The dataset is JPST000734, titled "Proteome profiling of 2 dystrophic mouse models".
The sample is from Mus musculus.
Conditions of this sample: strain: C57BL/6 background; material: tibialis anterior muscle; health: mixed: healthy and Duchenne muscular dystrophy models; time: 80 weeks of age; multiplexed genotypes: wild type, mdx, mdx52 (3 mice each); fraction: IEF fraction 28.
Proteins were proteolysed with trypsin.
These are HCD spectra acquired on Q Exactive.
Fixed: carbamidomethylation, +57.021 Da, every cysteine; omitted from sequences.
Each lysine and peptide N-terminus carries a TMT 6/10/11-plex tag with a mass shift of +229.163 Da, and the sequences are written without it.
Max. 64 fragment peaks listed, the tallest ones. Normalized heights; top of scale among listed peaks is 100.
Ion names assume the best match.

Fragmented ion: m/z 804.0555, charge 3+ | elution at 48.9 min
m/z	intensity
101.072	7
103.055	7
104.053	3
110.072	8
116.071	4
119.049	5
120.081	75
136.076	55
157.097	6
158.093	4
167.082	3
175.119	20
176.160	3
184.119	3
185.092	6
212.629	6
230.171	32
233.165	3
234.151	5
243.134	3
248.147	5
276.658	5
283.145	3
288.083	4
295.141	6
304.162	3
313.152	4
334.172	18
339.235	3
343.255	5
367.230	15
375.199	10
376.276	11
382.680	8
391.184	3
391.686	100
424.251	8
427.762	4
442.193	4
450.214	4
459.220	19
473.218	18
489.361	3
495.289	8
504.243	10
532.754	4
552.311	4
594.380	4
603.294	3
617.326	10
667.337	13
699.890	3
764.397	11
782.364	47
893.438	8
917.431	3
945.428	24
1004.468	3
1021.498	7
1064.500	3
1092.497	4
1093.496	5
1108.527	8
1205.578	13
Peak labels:
- y1+, 175.119
- y2+, 304.162
- y3+, 375.199
- y4+, 504.243
- y5+, 617.326
- y6+, 764.397
- y7+, 893.438
- y8+, 1021.498
- y9+, 1108.527
- b1+, 367.230
- b1++, 184.119
- b2+, 424.251
- b2++, 212.629
- b3+, 495.289
- b3++, 248.147
- b4+, 552.311
- b4++, 276.658
- b5+, 667.337
- b5++, 334.172
- b6+, 782.364
- b6++, 391.686
- b7+, 945.428
- b7++, 473.218
- b8+, 1092.497
- b9+, 1205.578
- b9++, 603.294
- y1-NH3+, 158.093
- y8-NH3+, 1004.468
- b6-H2O++, 382.680
- a1+, 339.235
- a7+, 917.431
- a8+, 1064.500
- int PS-CO, 157.097
- int PS-H2O, 167.082
- int PS, 185.092
- int LE, 243.134
- int GDD, 288.083
- int PSQ-H2O, 295.141
- int PSQ, 313.152
- int PSQE, 442.193
- immonium Q, 101.072
- immonium H, 110.072
- immonium F, 120.081
- immonium Y, 136.076
- whole tag, 230.171
- b8+ iso1, 1093.496
Proposed peptide: HGAGDDYFIPSQEFLEAER 0.99
Molecular formula: C105[13C]4H157N26[15N]O35; Calculated monoisotopic mass: 2409.1440 Da; Mass error: +0.3 ppm; Cleavages seen: 18 of 18; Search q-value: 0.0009; Species: Mus musculus; Precursor neutral mass: 2409.145 Da; Order not fixed by the main ion series: none